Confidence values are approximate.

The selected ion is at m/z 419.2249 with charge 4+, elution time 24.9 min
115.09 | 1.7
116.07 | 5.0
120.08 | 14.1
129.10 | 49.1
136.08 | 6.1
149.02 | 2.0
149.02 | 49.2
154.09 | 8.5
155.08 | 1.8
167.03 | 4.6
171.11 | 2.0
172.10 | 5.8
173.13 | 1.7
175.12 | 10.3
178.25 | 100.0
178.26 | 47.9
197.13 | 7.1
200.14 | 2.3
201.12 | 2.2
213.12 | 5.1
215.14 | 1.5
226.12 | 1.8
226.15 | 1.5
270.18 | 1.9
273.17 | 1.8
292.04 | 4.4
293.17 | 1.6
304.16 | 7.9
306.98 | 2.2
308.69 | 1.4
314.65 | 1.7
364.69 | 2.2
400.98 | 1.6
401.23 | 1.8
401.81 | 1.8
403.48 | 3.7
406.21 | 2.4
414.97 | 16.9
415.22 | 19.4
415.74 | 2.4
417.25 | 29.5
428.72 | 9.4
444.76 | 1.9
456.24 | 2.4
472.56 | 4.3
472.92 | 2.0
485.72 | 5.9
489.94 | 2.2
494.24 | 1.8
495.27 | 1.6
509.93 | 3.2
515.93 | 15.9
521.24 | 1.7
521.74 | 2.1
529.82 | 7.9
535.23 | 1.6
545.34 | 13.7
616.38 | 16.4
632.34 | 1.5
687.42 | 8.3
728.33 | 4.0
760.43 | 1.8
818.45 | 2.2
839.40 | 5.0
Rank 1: KENREAQMAAKLER
Reliability: 99%
Mods: none
Elemental formula: C68H120N24O23S
Share of listed intensity explained: 31%
Bond coverage: 10 of 13
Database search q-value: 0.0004
Source protein: Stathmin (STMN1, P16949)
Location: 109-122
Protein's organism: Homo sapiens
Assigned peaks:
417.25  y3
415.22  prec-17^4+i
414.97  prec-17^4
616.38  y5
515.93  y13^3
545.34  y4
175.12  y1
428.72  b7^2
687.42  y6
304.16  y2
485.72  b8-17^2
839.40  b7-17
364.69  b6^2
818.45  y7
521.74  b9-17^2+i
472.92  y12^3
494.24  b8^2
273.17  y4^2
521.24  b9-17^2
308.69  y5^2

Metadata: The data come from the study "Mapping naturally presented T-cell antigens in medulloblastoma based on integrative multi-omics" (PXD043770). Source species: Homo sapiens. A protease was not used on the sample before the peptides were measured. Mass spectrometer: Orbitrap Fusion Lumos. Fragmentation method: HCD.